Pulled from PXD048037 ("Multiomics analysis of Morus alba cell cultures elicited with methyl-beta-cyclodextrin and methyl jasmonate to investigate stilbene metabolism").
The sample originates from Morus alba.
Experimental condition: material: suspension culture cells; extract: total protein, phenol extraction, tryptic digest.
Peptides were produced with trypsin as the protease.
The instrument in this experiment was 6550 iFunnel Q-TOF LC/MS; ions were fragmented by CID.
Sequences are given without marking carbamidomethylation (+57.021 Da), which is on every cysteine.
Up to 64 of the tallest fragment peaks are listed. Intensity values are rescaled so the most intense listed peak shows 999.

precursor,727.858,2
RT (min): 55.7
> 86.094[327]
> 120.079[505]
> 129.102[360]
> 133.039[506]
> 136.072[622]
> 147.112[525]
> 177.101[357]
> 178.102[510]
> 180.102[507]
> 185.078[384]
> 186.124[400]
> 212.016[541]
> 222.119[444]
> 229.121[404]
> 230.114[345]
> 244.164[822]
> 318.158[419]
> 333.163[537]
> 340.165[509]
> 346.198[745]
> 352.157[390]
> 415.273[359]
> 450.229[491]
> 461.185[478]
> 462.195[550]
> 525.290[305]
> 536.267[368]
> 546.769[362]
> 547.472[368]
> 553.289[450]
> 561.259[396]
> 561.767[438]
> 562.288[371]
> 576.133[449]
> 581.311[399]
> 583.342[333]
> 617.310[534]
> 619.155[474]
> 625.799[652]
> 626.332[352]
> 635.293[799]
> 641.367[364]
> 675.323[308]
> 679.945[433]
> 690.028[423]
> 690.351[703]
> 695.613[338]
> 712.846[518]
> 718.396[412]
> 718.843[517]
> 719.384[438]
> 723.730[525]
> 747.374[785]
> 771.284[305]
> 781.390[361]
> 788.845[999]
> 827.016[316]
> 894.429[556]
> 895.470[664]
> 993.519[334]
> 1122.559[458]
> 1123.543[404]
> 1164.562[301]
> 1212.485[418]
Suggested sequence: GFQEVFGHGFTTK
Match confidence: 99%
Modifications: none
Intensity explained: 28%
Protein match: Uncharacterized protein (L484_001701, W9R7K2)
Position in protein: 129-141
Neutral mass: 1453.701 Da
Peaks accounted for: 120.079 is immonium F | 129.102 is y1-H2O | 147.112 is y1 | 177.101 is a2 | 462.195 is b4 | 536.267 is y5-NH3 | 553.289 is y5 | 561.259 is b5 | 561.767 is y10++ | 617.310 is y11-NH3++ | 625.799 is y11++ | 690.351 is y6 | 718.843 is precursor-H2O++ | 747.374 is y7 | 894.429 is y8 | 993.519 is y9 | 1122.559 is y10